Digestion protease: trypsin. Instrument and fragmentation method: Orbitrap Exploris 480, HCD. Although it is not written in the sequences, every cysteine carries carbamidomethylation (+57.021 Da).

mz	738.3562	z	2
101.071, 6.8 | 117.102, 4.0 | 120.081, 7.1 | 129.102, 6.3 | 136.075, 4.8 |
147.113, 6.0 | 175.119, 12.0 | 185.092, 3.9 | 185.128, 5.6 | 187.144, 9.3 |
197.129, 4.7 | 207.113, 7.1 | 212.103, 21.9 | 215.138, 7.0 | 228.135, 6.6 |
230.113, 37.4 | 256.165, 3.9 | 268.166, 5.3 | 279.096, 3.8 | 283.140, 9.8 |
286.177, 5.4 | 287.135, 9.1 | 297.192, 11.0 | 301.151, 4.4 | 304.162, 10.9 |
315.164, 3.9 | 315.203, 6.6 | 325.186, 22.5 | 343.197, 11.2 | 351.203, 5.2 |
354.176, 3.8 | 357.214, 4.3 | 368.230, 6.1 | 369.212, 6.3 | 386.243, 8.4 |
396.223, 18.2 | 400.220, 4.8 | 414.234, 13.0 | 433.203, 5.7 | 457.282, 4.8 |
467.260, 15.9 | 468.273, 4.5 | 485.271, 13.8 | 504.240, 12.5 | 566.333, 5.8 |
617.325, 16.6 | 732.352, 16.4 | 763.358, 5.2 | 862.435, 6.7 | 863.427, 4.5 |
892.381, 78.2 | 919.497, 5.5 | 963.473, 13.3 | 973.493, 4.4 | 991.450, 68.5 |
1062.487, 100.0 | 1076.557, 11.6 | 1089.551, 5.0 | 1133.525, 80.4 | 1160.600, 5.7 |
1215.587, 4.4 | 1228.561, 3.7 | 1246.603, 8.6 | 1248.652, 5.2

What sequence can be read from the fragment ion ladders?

Converting the precursor at m/z 738.3562 (2+) to neutral mass gives 1474.698 Da.

Start at 19.018 (water plus a proton) and follow the y series from the C-terminus:
y1 175.119: +156.101 = R
y2 304.162: +129.043 = E
y3 433.203: +129.041 = E
y4 504.240: +71.037 = A
y5 617.325: +113.085 = L/I
y6 732.352: +115.027 = D
y7 892.381: +160.029 = C(+57.02)
y8 991.450: +99.069 = V
y9 1062.487: +71.037 = A
y10 1133.525: +71.038 = A
y11 1246.603: +113.078 = L/I
Delta (MH+ - last y): 229.10 = a gap, perhaps Q + T

b ions, from the N-terminus, starting at a proton (1.007):
b ion 230.113: +229.106 = a gap, perhaps Q + T
b ion 343.197: +113.084 = L/I
b ion 414.234: +71.037 = A
b ion 485.271: +71.037 = A

Sequence with mass gaps: <229.106>LAAVCDLAEER. Each L may be isoleucine.

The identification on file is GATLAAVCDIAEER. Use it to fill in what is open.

229.106 = GAT (calculated 229.106)
Calculated mass 1474.709 Da; observed 1474.698 Da.

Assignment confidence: highly likely, 90%
Fragment assignments:
1062.49 y9
1133.53 y10
892.38 y7
991.45 y8
230.11 b3
325.19 b4-H2O
212.10 b3-H2O
396.22 b5-H2O
617.33 y5
732.35 y6
467.26 b6-H2O
485.27 b6
414.23 b5
504.24 y4
175.12 y1
343.20 b4
304.16 y2
187.14 TL-CO internal
287.14 y2-NH3
1246.60 y11
215.14 TL internal
101.07 a2
315.20 a4
566.33 b7-H2O
433.20 y3
185.13 LA internal
286.18 ATL internal
268.17 ATL-H2O internal
197.13 TL-H2O internal
357.21 ATLA internal
256.17 LAA internal